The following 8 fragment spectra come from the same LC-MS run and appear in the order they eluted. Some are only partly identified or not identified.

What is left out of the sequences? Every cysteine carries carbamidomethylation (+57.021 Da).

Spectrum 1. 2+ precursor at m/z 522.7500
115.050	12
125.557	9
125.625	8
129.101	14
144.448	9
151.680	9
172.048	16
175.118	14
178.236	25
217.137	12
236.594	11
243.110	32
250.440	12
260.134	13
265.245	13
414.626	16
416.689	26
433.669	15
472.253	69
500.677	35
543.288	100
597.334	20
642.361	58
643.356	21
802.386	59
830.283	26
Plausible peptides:
- GGQCVAPAER 99%
PTMs: only the fixed ones | Calculated monoisotopic mass: 1043.4818 Da | Precursor mass error: +3.5 ppm | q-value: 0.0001 | Precursor neutral mass: 1043.485 Da | Residues whose order the peaks leave open: P7-E9
Explained peaks:
115.050	12	b2
125.557	9	?
125.625	8	?
129.101	14	?
144.448	9	?
151.680	9	?
172.048	16	?
175.118	14	y1
178.236	25	?
217.137	12	?
236.594	11	?
243.110	32	b3
250.440	12	?
260.134	13	?
265.245	13	?
414.626	16	?
416.689	26	?
433.669	15	?
472.253	69	y4
500.677	35	?
543.288	100	y5
597.334	20	?
642.361	58	y6
643.356	21	?
802.386	59	y7
830.283	26	?

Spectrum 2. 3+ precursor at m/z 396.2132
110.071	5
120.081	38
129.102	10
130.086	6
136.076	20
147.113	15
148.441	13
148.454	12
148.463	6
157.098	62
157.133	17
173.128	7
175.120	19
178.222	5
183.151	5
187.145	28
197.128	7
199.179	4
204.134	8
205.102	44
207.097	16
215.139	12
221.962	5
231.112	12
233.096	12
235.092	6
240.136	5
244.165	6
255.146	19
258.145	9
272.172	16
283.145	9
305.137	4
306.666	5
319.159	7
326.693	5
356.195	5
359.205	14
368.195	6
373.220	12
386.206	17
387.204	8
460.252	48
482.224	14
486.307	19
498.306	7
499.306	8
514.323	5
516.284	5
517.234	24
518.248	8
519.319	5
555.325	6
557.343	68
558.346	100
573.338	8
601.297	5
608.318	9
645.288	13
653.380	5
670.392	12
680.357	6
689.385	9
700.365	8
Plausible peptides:
- KEQMPLTSPR 99%
PTMs: none | Calculated monoisotopic mass: 1185.6176 Da | Precursor mass error: +0.1 ppm | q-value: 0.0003 | Precursor neutral mass: 1185.618 Da | Residues whose order the peaks leave open: K1-E2
Explained peaks:
110.071	5	?
120.081	38	?
129.102	10	?
130.086	6	?
136.076	20	?
147.113	15	?
148.441	13	?
148.454	12	?
148.463	6	?
157.098	62	?
157.133	17	?
173.128	7	?
175.120	19	y1
178.222	5	?
183.151	5	?
187.145	28	?
197.128	7	?
199.179	4	?
204.134	8	?
205.102	44	?
207.097	16	?
215.139	12	?
221.962	5	?
231.112	12	?
233.096	12	?
235.092	6	?
240.136	5	b2-H2O
244.165	6	?
255.146	19	y2-NH3
258.145	9	b2
272.172	16	y2
283.145	9	?
305.137	4	?
306.666	5	?
319.159	7	?
326.693	5	y6-H2O++
356.195	5	?
359.205	14	y3
368.195	6	b3-H2O
373.220	12	?
386.206	17	b3
387.204	8	?
460.252	48	y4
482.224	14	?
486.307	19	?
498.306	7	?
499.306	8	?
514.323	5	?
516.284	5	?
517.234	24	?
518.248	8	?
519.319	5	?
555.325	6	y5-H2O
557.343	68	?
558.346	100	?
573.338	8	y5
601.297	5	?
608.318	9	?
645.288	13	?
653.380	5	?
670.392	12	y6
680.357	6	?
689.385	9	?
700.365	8	?

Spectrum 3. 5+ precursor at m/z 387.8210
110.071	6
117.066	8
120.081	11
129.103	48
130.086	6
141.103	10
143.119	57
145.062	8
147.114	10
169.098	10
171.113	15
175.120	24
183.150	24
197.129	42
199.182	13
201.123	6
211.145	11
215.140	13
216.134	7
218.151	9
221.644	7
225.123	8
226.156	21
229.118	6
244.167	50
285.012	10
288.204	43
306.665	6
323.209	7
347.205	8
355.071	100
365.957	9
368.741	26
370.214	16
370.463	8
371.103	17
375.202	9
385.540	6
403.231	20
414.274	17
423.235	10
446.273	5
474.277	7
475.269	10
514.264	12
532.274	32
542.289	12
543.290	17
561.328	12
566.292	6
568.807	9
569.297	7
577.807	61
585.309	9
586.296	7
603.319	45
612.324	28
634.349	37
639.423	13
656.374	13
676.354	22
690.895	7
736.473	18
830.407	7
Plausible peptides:
- SGPKPFSASKPDPPKPVAK 90%
PTMs: none | Calculated monoisotopic mass: 1934.0625 Da | Precursor mass error: +3.1 ppm | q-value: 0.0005 | Precursor neutral mass: 1934.069 Da | Residues whose order the peaks leave open: S1-G2, P3-K4, P5-D12, P14-K15, P16-V17
Explained peaks:
110.071	6	?
117.066	8	a2
120.081	11	immonium F
129.103	48	y1-H2O
130.086	6	y1-NH3
141.103	10	?
143.119	57	?
145.062	8	b2
147.114	10	y1
169.098	10	?
171.113	15	?
175.120	24	?
183.150	24	?
197.129	42	?
199.182	13	?
201.123	6	y2-NH3
211.145	11	?
215.140	13	?
216.134	7	?
218.151	9	y2
221.644	7	?
225.123	8	?
226.156	21	?
229.118	6	?
244.167	50	?
285.012	10	?
288.204	43	?
306.665	6	?
323.209	7	?
347.205	8	?
355.071	100	?
365.957	9	?
368.741	26	y7++
370.214	16	b4
370.463	8	?
371.103	17	?
375.202	9	?
385.540	6	?
403.231	20	?
414.274	17	y4
423.235	10	?
446.273	5	?
474.277	7	?
475.269	10	?
514.264	12	?
532.274	32	?
542.289	12	?
543.290	17	?
561.328	12	?
566.292	6	?
568.807	9	?
569.297	7	?
577.807	61	?
585.309	9	?
586.296	7	?
603.319	45	?
612.324	28	?
634.349	37	?
639.423	13	y6
656.374	13	?
676.354	22	?
690.895	7	?
736.473	18	y7
830.407	7	?

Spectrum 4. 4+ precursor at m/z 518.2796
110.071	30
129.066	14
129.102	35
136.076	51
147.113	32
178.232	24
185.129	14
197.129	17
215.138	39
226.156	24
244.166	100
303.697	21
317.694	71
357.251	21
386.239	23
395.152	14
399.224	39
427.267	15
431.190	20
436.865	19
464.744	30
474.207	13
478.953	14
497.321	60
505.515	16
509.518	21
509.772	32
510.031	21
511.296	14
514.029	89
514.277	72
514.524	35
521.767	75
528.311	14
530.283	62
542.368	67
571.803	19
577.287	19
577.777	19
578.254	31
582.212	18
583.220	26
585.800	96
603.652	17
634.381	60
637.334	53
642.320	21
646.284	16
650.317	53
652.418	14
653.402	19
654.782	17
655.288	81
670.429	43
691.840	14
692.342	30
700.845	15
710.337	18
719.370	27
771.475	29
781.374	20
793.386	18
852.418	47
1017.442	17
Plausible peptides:
- RLINHYMNQETQGKLPK 99%
PTMs: none | Calculated monoisotopic mass: 2069.0840 Da | Precursor mass error: +2.5 ppm | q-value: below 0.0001 | Precursor neutral mass: 2069.089 Da | Residues whose order the peaks leave open: R1-N4
Explained peaks:
110.071	30	immonium H
129.066	14	?
129.102	35	y1-H2O
136.076	51	immonium Y
147.113	32	y1
178.232	24	?
185.129	14	?
197.129	17	?
215.138	39	?
226.156	24	y2-H2O
244.166	100	y2
303.697	21	?
317.694	71	b5++
357.251	21	y3
386.239	23	y7++
395.152	14	?
399.224	39	b6++
427.267	15	internal QGKL
431.190	20	?
436.865	19	?
464.744	30	b7++
474.207	13	?
478.953	14	?
497.321	60	b4
505.515	16	?
509.518	21	?
509.772	32	?
510.031	21	?
511.296	14	?
514.029	89	precursor-NH3++++
514.277	72	precursor-NH3++++ 13C
514.524	35	precursor-NH3++++ 13C2
521.767	75	b8++
528.311	14	?
530.283	62	?
542.368	67	y5
571.803	19	y10++
577.287	19	b9-NH3++
577.777	19	?
578.254	31	?
582.212	18	?
583.220	26	?
585.800	96	b9++
603.652	17	?
634.381	60	b5
637.334	53	y11++
642.320	21	?
646.284	16	?
650.317	53	b10++
652.418	14	?
653.402	19	y6-NH3
654.782	17	?
655.288	81	?
670.429	43	y6
691.840	14	b11-H2O++
692.342	30	?
700.845	15	b11++
710.337	18	?
719.370	27	?
771.475	29	y7
781.374	20	?
793.386	18	b13++
852.418	47	?
1017.442	17	?

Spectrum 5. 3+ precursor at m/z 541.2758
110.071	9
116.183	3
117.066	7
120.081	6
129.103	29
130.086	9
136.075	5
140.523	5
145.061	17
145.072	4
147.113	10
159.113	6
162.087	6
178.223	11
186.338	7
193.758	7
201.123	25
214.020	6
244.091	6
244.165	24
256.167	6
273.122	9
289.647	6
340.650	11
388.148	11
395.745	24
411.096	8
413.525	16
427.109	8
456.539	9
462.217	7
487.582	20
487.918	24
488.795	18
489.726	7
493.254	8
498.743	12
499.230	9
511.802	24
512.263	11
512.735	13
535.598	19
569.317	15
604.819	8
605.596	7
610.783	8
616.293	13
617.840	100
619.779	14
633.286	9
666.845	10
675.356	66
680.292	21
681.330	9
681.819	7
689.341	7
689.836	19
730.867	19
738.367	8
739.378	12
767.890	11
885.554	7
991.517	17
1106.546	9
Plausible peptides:
- SGQDPDHFRPAGLPK 99%
PTMs: none | Calculated monoisotopic mass: 1620.8009 Da | Precursor mass error: +2.9 ppm | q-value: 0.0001 | Precursor neutral mass: 1620.806 Da | Residues whose order the peaks leave open: H7-G12
Explained peaks:
110.071	9	immonium H
116.183	3	?
117.066	7	a2
120.081	6	immonium F
129.103	29	y1-H2O
130.086	9	y1-NH3
136.075	5	?
140.523	5	?
145.061	17	b2
145.072	4	?
147.113	10	y1
159.113	6	?
162.087	6	?
178.223	11	?
186.338	7	?
193.758	7	?
201.123	25	?
214.020	6	?
244.091	6	?
244.165	24	y2
256.167	6	?
273.122	9	b3
289.647	6	?
340.650	11	?
388.148	11	b4
395.745	24	?
411.096	8	?
413.525	16	?
427.109	8	?
456.539	9	?
462.217	7	?
487.582	20	?
487.918	24	?
488.795	18	?
489.726	7	?
493.254	8	?
498.743	12	?
499.230	9	?
511.802	24	y9++
512.263	11	y14+++
512.735	13	?
535.598	19	precursor-NH3+++
569.317	15	y10++
604.819	8	?
605.596	7	?
610.783	8	?
616.293	13	?
617.840	100	y11++
619.779	14	?
633.286	9	b12++
666.845	10	y12-NH3++
675.356	66	y12++
680.292	21	?
681.330	9	?
681.819	7	?
689.341	7	?
689.836	19	b13++
730.867	19	y13-NH3++
738.367	8	b14++
739.378	12	y13++
767.890	11	y14++
885.554	7	?
991.517	17	?
1106.546	9	?

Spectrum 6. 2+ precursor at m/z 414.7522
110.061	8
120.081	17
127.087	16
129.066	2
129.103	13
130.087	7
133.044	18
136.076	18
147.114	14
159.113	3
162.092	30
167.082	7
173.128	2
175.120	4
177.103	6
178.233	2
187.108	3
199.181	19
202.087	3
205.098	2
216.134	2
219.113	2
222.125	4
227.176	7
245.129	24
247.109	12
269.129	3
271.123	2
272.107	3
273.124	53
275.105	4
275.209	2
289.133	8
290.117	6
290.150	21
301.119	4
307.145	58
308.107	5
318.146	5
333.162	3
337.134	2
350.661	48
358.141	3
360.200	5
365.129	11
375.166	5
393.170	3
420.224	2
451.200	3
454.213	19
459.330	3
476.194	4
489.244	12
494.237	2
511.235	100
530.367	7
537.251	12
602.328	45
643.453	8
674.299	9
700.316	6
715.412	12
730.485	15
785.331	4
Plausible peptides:
- ILIEANR 65%
- LLLENAR 20%
Precursor neutral mass: 827.490 Da
Explained peaks under the best match:
110.061	8	?
120.081	17	?
127.087	16	?
129.066	2	?
129.103	13	?
130.087	7	?
133.044	18	?
136.076	18	?
147.114	14	?
159.113	3	?
162.092	30	?
167.082	7	?
173.128	2	?
175.120	4	y1
177.103	6	?
178.233	2	?
187.108	3	?
199.181	19	a2
202.087	3	?
205.098	2	?
216.134	2	?
219.113	2	?
222.125	4	?
227.176	7	b2
245.129	24	?
247.109	12	?
269.129	3	?
271.123	2	?
272.107	3	?
273.124	53	?
275.105	4	?
275.209	2	?
289.133	8	?
290.117	6	?
290.150	21	?
301.119	4	?
307.145	58	?
308.107	5	?
318.146	5	?
333.162	3	?
337.134	2	?
350.661	48	?
358.141	3	?
360.200	5	y3
365.129	11	?
375.166	5	?
393.170	3	?
420.224	2	?
451.200	3	?
454.213	19	?
459.330	3	?
476.194	4	?
489.244	12	y4
494.237	2	?
511.235	100	?
530.367	7	?
537.251	12	?
602.328	45	y5
643.453	8	?
674.299	9	?
700.316	6	?
715.412	12	y6
730.485	15	?
785.331	4	?
Likely also present: VSLAALKK [z=2] - y1 147.114, b2 187.108, y2 275.209, y4 459.330, y5 530.367, y6 643.453, y7 730.485

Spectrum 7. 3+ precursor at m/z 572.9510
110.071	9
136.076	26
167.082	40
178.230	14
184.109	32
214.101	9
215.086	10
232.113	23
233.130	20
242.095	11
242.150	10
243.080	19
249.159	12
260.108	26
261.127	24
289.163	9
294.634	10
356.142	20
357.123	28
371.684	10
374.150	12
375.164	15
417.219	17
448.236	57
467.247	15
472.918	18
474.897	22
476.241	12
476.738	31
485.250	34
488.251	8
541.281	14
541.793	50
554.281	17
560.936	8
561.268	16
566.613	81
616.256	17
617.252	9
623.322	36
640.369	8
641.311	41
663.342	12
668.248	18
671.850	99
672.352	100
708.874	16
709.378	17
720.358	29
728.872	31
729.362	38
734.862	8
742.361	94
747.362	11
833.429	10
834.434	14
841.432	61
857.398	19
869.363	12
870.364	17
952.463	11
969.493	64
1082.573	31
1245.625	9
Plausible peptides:
- QMNPYIQVTSHQNR picked at isotope +1 90%
PTMs: none | Calculated monoisotopic mass: 1714.8209 Da | Precursor neutral mass: 1715.831 Da (M+1 peak) | Residues whose order the peaks leave open: Q1-M2, N13-R14
Explained peaks:
110.071	9	immonium H
136.076	26	immonium Y
167.082	40	?
178.230	14	?
184.109	32	?
214.101	9	?
215.086	10	?
232.113	23	a2
233.130	20	?
242.095	11	b2-H2O
242.150	10	internal IQ
243.080	19	b2-NH3
249.159	12	?
260.108	26	b2
261.127	24	?
289.163	9	y2
294.634	10	?
356.142	20	b3-H2O
357.123	28	b3-NH3
371.684	10	y6++
374.150	12	b3
375.164	15	?
417.219	17	y3
448.236	57	y11+++
467.247	15	?
472.918	18	?
474.897	22	?
476.241	12	y8-H2O++
476.738	31	y8-NH3++
485.250	34	y8++
488.251	8	internal NPYI
541.281	14	?
541.793	50	y9++
554.281	17	y4
560.936	8	?
561.268	16	?
566.613	81	precursor-H2O+++
616.256	17	b5-H2O
617.252	9	?
623.322	36	y10++
640.369	8	?
641.311	41	y5
663.342	12	y11-NH3++
668.248	18	?
671.850	99	y11++
672.352	100	y11++ 13C
708.874	16	?
709.378	17	?
720.358	29	y12-NH3++
728.872	31	y12++
729.362	38	?
734.862	8	?
742.361	94	y6
747.362	11	?
833.429	10	?
834.434	14	?
841.432	61	y7
857.398	19	b7-H2O
869.363	12	?
870.364	17	?
952.463	11	y8-NH3
969.493	64	y8
1082.573	31	y9
1245.625	9	y10

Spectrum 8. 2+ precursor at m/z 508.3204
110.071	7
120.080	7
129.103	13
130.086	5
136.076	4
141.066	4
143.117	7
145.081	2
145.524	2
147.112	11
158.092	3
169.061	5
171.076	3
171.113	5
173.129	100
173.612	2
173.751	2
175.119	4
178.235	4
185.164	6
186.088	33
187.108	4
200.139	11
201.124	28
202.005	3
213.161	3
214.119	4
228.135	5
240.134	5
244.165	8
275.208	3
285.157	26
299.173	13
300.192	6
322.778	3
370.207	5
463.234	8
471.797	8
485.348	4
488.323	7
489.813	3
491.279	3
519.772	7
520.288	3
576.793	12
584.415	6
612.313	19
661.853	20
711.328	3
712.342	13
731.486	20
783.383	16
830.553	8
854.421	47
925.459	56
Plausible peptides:
- ANVFVKLPK 99%
PTMs: none | Calculated monoisotopic mass: 1014.6226 Da | Precursor mass error: +3.6 ppm | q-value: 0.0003 | Precursor neutral mass: 1014.626 Da | Residues whose order the peaks leave open: A1-N2, K6-L7
Explained peaks:
110.071	7	?
120.080	7	immonium F
129.103	13	y1-H2O
130.086	5	y1-NH3
136.076	4	?
141.066	4	?
143.117	7	?
145.081	2	?
145.524	2	?
147.112	11	y1
158.092	3	a2
169.061	5	b2-NH3
171.076	3	?
171.113	5	?
173.129	100	?
173.612	2	?
173.751	2	?
175.119	4	?
178.235	4	?
185.164	6	?
186.088	33	b2
187.108	4	?
200.139	11	?
201.124	28	?
202.005	3	?
213.161	3	?
214.119	4	?
228.135	5	?
240.134	5	?
244.165	8	y2
275.208	3	?
285.157	26	b3
299.173	13	?
300.192	6	?
322.778	3	?
370.207	5	?
463.234	8	?
471.797	8	?
485.348	4	y4
488.323	7	internal FVKL
489.813	3	?
491.279	3	?
519.772	7	?
520.288	3	?
576.793	12	?
584.415	6	y5
612.313	19	?
661.853	20	?
711.328	3	?
712.342	13	?
731.486	20	y6
783.383	16	?
830.553	8	y7
854.421	47	?
925.459	56	?
Likely also present: SLVANLAAANCYKK [z=3] - b2 201.124, y2 275.208, b3 300.192, y6 783.383, y7 854.421, y8 925.459

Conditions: Digestion: trypsin. Fragmentation was carried out by HCD, with Orbitrap Fusion Lumos as the instrument.